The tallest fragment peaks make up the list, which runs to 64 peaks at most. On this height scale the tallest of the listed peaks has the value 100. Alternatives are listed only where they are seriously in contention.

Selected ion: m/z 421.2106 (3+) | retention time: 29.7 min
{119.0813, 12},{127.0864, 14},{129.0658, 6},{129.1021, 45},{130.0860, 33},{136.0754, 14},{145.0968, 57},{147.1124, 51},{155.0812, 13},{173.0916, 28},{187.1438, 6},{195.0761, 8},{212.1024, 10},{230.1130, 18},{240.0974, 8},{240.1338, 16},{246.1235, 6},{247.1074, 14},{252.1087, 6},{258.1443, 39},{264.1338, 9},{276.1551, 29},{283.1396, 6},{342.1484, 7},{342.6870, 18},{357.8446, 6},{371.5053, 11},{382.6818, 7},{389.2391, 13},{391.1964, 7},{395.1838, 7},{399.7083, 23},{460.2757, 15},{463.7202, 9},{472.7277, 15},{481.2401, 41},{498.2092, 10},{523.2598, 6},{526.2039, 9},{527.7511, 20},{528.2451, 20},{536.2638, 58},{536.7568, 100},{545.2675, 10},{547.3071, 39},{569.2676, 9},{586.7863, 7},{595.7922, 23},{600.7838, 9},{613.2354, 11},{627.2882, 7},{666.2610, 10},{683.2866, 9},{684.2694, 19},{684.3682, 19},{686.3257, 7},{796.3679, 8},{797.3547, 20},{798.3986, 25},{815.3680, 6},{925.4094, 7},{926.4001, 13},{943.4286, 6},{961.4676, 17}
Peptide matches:
- ATQYNHSAIEK - 99%
Modified residues: none
Formula: C54H84N16O19
Calculated mass: 1260.6099 Da
Intensity explained: 67%
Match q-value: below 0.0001
Peak labels:
129.1021	y1-H2O
130.0860	y1-NH3
136.0754	immonium Y
145.0968	a2
147.1124	y1
155.0812	b2-H2O
173.0916	b2
212.1024	TQ-H2O internal
230.1130	TQ internal
252.1087	NH internal
258.1443	y2-H2O
276.1551	y2
283.1396	b3-H2O
342.6870	y6++
389.2391	y3
391.1964	y7-NH3++
399.7083	y7++
460.2757	y4
472.7277	y8-NH3++
481.2401	y8++
536.2638	y9-H2O++
536.7568	y9-NH3++
545.2675	y9++
547.3071	y5
586.7863	y10-H2O++
595.7922	y10++
684.3682	y6
961.4676	y8

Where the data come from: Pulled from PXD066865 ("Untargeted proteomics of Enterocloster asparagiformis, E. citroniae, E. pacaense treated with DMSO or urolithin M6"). Sample conditions: material: cell lysate; treatment: vehicle (DMSO); time: 4 h. Protease for the digest: trypsin. Instrument used: Orbitrap Fusion.